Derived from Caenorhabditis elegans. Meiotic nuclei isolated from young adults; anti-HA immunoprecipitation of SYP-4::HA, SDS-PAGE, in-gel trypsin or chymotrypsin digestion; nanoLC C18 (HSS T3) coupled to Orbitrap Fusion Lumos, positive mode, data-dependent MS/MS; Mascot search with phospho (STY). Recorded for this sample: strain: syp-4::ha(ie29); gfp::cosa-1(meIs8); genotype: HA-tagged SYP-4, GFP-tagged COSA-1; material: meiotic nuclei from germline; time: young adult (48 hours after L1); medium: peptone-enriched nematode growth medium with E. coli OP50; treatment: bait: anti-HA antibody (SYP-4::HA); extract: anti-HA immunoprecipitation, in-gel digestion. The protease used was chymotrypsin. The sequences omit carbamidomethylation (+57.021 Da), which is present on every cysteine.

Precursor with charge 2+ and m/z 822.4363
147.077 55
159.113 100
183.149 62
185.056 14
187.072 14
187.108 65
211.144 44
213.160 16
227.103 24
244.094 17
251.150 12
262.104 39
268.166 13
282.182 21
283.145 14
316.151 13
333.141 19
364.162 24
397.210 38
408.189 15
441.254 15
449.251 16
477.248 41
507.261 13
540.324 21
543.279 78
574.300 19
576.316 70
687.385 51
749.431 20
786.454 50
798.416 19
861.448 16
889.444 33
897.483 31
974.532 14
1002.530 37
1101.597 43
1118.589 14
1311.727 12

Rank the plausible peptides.
SVEPLPEHLVPIADQ
Assignment confidence: high

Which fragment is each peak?
147.077: y1 | 159.113: a2 | 183.149: internal-PL-CO | 187.072: internal-AD | 187.108: b2 | 211.144: internal-PL | 213.160: internal-LV | 227.103: internal-EP | 244.094: y2-H2O | 251.150: internal-HL | 262.104: y2 | 282.182: internal-PIA | 316.151: b3 | 333.141: y3 | 364.162: internal-PEH | 397.210: internal-PIAD | 477.248: internal-LPEH | 543.279: y5 | 574.300: internal-PLPEH | 576.316: internal-PEHLV | 687.385: internal-PLPEHL | 861.448: a8 | 889.444: b8 | 974.532: a9 | 1002.530: b9 | 1101.597: b10 | 1118.589: y10 | 1311.727: b12

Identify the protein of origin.
Uncharacterized protein R144.12 (R144.12, Q629J5), residues 57 to 71.

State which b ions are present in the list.
b2, b3, b8, b9, b10 and b12.

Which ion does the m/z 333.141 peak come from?
m/z: 333.141 | Ion: y3 | Description: the last 3 residues (ADQ), charge 1+

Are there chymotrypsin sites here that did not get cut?
Yes; the enzyme missed 1, after L9.